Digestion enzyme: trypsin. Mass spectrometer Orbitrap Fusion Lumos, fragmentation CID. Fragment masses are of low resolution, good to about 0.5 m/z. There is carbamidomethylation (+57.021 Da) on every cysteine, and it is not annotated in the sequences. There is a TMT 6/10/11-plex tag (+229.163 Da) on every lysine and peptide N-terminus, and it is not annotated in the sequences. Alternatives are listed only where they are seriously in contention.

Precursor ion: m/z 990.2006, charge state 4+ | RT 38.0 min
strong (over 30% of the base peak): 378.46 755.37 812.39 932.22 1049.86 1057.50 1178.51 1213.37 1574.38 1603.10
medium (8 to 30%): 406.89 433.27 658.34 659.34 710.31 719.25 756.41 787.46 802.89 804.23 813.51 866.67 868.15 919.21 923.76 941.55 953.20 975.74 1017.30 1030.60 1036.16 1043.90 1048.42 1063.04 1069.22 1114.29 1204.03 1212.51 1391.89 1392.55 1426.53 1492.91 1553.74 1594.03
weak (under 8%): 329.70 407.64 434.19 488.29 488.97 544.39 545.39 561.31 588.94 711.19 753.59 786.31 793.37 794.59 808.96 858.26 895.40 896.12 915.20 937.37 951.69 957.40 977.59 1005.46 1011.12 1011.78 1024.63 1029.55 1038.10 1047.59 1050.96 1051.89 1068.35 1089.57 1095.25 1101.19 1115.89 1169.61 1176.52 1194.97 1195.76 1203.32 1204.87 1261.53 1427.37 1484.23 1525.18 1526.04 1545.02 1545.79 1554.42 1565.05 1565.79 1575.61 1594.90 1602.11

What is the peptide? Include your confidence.
PSYGSGYQSHQGQQQSYNQS(+79.97)PYSNYGPPQGK
Posterior probability: 90%
Could also be: -

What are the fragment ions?
y6 = 812.39 | b19²⁺ = 1178.51 | y5²⁺ = 378.46 | y5 = 755.37 | b15²⁺ = 932.22 | y4 = 658.34 | b7 = 941.55 | b16²⁺ or y7 = 975.74 | b18²⁺ = 1114.29 | y6 isotope = 813.51 | b8 = 1069.22 | y6²⁺ = 406.89 | y2 = 433.27 | b20-H3PO4²⁺ = 1212.51 | b22²⁺ = 1391.89 | y5 isotope = 756.41 | b14²⁺ = 868.15 | b23-NH3²⁺ or b23-H2O²⁺ = 1426.53 | y4 isotope = 659.34 | y22-H2O²⁺ = 1392.55 | y13²⁺ = 866.67 | b13²⁺ = 804.23 | y8 = 1089.57 | y3 = 561.31 | y2 isotope = 434.19

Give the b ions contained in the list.
b7, b8, b13, b14, b15, b18, b19 and b22.

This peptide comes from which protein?
Interleukin enhancer-binding factor 3 (ILF3, Q12906), residues 743 to 773.

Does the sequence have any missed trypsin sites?
No missed sites.

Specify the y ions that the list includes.
y2, y3, y4, y5, y6, y8 and y13.